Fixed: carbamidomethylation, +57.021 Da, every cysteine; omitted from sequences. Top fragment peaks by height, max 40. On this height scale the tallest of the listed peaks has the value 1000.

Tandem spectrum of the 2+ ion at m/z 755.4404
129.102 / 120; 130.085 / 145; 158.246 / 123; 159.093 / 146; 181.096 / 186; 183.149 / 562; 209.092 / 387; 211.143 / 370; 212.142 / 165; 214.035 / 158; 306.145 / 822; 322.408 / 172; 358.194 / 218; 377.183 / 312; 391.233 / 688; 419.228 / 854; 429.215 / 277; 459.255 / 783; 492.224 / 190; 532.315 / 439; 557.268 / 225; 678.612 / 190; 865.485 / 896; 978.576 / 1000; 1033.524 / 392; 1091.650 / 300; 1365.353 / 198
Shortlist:
1. (pyro)-EPPLLLGVLHPNTK | 40%
Observed mass: 1508.866 Da
Assigned peaks:
  129.10 y1-H2O
  130.09 y1-NH3
  181.10 a2
  183.15 internal PL-CO
  209.09 b2
  211.14 internal PL
  306.15 b3
  391.23 a4
  419.23 b4
  459.26 y4
  532.32 b5
  865.49 y8
  978.58 y9
  1091.65 y10

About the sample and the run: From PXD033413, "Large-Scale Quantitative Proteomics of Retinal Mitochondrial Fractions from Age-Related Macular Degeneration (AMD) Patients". The material is from Homo sapiens. Sample conditions: material: retinal pigment epithelium, organelle-enriched fraction; clinical group: no AMD (Minnesota Grading System stage 1). Digested with trypsin. Run on Orbitrap Fusion Lumos.